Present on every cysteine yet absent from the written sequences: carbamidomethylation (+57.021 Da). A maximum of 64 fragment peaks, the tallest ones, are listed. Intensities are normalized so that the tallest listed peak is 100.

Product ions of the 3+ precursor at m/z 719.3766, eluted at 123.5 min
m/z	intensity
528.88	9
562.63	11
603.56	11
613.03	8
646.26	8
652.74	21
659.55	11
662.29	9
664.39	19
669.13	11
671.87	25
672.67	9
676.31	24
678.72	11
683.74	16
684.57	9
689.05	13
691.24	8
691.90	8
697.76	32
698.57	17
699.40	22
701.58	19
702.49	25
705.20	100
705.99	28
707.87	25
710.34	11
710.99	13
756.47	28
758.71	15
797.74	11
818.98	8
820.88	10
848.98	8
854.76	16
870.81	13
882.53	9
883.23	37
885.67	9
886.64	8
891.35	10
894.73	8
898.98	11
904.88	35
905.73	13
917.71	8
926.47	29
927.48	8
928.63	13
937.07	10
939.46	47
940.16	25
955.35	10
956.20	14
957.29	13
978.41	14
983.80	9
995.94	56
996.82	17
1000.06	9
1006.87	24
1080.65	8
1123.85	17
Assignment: (carb)-TGFTLIHSGWKEPNEVIGK
Posterior probability: 75%
Also possible: none
Observed mass: 2155.108 Da
Annotated peaks:
* 659.55 = y6
* 756.47 = y7
* 904.88 = y16^2
* 1006.87 = y18^2
* 676.31 = b6
* 939.46 = b9-18

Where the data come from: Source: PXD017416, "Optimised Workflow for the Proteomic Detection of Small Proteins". The sample was taken from Bacillus subtilis subsp. subtilis str. 168. The sample: strain: 168 trp+; material: cells; extract: Lys-C digest; method: LTQ Orbitrap Elite, CID. Tandem mass spectra were obtained by CID. Fragment m/z values are accurate only to about 0.5.